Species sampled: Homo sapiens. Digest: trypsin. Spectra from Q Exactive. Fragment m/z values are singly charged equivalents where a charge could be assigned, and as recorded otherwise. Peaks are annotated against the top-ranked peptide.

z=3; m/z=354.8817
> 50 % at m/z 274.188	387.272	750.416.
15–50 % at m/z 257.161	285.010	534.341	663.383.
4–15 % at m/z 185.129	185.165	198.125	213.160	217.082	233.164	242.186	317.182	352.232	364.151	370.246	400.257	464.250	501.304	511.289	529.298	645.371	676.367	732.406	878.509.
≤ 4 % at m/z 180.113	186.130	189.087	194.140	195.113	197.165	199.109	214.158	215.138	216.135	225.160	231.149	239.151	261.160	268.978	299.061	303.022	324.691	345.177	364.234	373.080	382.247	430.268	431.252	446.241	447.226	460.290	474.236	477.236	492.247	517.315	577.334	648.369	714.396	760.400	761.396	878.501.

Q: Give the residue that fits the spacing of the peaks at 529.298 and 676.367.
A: Taking the difference yields 147.069, in agreement with phenylalanine (F), residue mass 147.068.

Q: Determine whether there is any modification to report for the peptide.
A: Negative.

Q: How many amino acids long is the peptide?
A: 9 amino acid residues.

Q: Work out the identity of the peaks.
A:
185.13,b2+
185.17,LV-CO internal
186.13,b2+ iso1
189.09,SE-CO internal
194.14,y3++
198.13,KS-H2O internal
213.16,LV internal
216.14,KS internal
217.08,SE internal
233.16,FL-CO internal
242.19,LK internal
257.16,y2-NH3+
261.16,FL internal
274.19,y2+
345.18,KSE internal
364.15,SEF internal
370.25,y3-NH3+
382.25,b4-H2O+
387.27,y3+
400.26,b4+
477.24,SEFL internal
492.25,KSEF internal
501.30,a5+
511.29,b5-H2O+
517.32,y4-NH3+
529.30,b5+
534.34,y4+
645.37,y5-H2O+
648.37,a6+
663.38,y5+
676.37,b6+
732.41,y6-H2O+
750.42,y6+
878.51,y7+

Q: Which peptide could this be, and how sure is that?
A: ALKSEFLVR (prob. 0.99)

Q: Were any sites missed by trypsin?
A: 1 found, after K3.